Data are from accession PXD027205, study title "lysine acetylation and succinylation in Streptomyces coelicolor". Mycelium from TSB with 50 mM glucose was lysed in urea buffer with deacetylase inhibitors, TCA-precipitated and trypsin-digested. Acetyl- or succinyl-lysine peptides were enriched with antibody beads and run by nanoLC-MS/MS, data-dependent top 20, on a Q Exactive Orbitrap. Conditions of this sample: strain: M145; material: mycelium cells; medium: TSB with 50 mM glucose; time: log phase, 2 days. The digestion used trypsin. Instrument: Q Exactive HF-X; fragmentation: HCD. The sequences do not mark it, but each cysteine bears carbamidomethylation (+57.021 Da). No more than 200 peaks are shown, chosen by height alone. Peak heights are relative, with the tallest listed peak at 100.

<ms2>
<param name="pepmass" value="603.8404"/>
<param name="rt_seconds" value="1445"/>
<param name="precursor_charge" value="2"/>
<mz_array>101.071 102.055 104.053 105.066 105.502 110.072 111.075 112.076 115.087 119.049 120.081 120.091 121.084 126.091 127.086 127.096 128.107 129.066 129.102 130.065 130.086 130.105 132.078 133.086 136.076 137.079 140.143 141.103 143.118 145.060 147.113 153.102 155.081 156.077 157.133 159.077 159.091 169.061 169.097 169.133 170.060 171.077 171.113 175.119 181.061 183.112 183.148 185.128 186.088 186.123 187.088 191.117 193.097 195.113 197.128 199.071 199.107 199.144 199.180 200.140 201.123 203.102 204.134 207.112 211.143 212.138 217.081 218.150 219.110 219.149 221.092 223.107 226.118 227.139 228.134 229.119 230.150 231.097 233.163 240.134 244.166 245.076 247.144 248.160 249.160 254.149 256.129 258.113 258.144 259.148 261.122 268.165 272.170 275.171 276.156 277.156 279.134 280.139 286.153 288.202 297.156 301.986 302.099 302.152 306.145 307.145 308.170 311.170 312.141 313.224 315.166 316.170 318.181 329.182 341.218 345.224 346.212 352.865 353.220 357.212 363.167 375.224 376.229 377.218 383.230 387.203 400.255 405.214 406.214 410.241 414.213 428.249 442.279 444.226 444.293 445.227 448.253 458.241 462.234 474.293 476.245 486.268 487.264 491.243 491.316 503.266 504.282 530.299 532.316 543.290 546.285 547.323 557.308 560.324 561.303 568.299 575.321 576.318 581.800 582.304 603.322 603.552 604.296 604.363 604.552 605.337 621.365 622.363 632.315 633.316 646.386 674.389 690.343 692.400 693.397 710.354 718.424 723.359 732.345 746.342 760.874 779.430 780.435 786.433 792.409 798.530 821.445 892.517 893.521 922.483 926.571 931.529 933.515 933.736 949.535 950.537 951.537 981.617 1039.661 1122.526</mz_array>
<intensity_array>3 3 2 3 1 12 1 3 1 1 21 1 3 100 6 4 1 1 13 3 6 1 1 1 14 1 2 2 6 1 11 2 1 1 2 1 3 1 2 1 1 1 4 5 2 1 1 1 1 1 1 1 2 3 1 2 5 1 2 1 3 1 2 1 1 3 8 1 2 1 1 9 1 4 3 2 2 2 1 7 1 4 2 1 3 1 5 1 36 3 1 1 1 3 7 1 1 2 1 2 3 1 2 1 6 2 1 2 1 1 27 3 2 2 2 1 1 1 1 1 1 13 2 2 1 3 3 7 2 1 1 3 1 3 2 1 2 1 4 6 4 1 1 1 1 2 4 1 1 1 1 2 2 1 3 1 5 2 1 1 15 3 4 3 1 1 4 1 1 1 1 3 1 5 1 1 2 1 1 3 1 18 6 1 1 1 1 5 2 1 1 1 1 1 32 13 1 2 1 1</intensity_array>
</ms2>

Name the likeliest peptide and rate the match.
SK[Acetyl]GISAFVVEK
Est. probability: 0.99
Other contenders: none found

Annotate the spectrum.
imm(E) 102.055, imm(F) 120.081, imm(F) 13C 121.084, imm(K(ac)-NH3) 126.091, imm(K(ac)-NH3) 13C 127.096, y1-H2O 129.102, y1-NH3 130.086, y1-H2O 13C 130.105, imm(K(ac)) 143.118, y1 147.113, a2 230.150, b2-H2O 240.134, b2 258.144, b2 13C 259.148, y2 276.156, y2 13C 277.156, b3-H2O 297.156, internal SAF 306.145, b3 315.166, b3 13C 316.170, internal AFV 318.181, internal GISA 329.182, internal K[Acetyl]GI 341.218, internal FVV 346.212, y3-H2O 357.212, y3 375.224, y3 13C 376.229, a4 400.255, internal SAFV 405.214, internal SAFV 13C 406.214, b4-H2O 410.241, b4 428.249, y4 474.293, y10++ 560.324, y5 621.365, y5 13C 622.363, y6-H2O 674.389, y6 692.400, y7 779.430, y7 13C 780.435, y8 892.517, y8 13C 893.521, b9 931.529, y9 949.535, y9 13C 950.537, y9 13C2 951.537

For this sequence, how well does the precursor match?
The error is +0.5 ppm, given a calculated m/z of 603.8401.